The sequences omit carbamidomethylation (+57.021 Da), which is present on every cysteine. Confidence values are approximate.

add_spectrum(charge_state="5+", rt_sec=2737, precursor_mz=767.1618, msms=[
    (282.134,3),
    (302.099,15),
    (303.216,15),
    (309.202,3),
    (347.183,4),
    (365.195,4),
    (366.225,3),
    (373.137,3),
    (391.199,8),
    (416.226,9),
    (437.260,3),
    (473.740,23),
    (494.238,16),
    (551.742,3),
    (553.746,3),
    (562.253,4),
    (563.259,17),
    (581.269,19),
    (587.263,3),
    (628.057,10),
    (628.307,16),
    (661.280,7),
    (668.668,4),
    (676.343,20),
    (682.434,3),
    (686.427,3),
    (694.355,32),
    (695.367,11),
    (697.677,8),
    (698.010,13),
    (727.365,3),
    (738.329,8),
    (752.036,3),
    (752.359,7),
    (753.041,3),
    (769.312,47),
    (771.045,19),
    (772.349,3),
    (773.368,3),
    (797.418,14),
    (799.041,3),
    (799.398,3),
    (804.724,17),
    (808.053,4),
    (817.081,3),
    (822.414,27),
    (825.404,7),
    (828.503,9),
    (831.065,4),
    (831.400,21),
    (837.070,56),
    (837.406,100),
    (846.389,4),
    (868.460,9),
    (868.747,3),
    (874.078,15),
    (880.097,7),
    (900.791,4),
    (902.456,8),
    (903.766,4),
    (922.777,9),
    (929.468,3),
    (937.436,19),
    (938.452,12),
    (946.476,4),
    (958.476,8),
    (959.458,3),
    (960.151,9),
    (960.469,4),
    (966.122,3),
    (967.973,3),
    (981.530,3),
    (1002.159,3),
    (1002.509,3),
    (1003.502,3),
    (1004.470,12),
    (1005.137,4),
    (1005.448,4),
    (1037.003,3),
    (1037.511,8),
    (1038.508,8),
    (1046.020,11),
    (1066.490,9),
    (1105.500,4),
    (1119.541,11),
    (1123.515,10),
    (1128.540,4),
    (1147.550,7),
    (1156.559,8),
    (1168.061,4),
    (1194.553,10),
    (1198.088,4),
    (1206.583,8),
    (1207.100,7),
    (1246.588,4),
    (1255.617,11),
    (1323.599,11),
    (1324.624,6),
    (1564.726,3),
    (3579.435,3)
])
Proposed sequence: HVQESLQDEGAEPTGYSAELSSEGIRDDRNEEKR
P(correct): 0.99
PTMs: none; Precursor error: +3.8 ppm; Bonds covered: 19 of 33; Protein: Ezrin (EZR, P15311); Protein positions: 484-517; Residues whose order the peaks leave open: H1-Q3, A18-E19, L20-D27, R29-E32, K33-R34
Identified fragments: y2 +KR 303.216, y6²⁺ 416.226, y7 +D 946.476, y7²⁺ 473.740, y15²⁺ 902.456, y17²⁺ +AE 1002.509, y17³⁺ 668.668, y18²⁺ +S 1046.020, y18³⁺ 697.677, y19³⁺ +Y 752.036, y20³⁺ +G 771.045, y21²⁺ +T 1206.583, y21³⁺ 804.724, y22³⁺ +P 837.070, y23³⁺ +E 880.097, y24³⁺ +A 903.766, y25³⁺ +G 922.777, y31³⁺ 1156.559, b3 +HVQ 365.195, b4 +E 494.238, b5 +S 581.269, b6 +L 694.355, b7 +Q 822.414, b8 +D 937.436, b9 +E 1066.490, b10 +G 1123.515, b10²⁺ 562.253, b11 +A 1194.553, b12 +E 1323.599, y14-NH3²⁺ 837.406, y16-NH3²⁺ 958.476, y18-H2O²⁺ 1037.003, y18-NH3²⁺ 1037.511, y20-NH3²⁺ 1147.550, y21-NH3²⁺ 1198.088, y22-NH3²⁺ 1246.588, b3-H2O 347.183, b5-H2O 563.259, b5-H2O²⁺ 282.134, b6-H2O 676.343, b10-H2O 1105.500, b10-NH3²⁺ 553.746, internal DEG 302.099, internal QDE 373.137, y18³⁺+i 698.010

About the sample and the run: organism=Homo sapiens. The sample: material: cultured colon cancer cells; method: Q Exactive LC-MS/MS. Precursor fragmentation: HCD.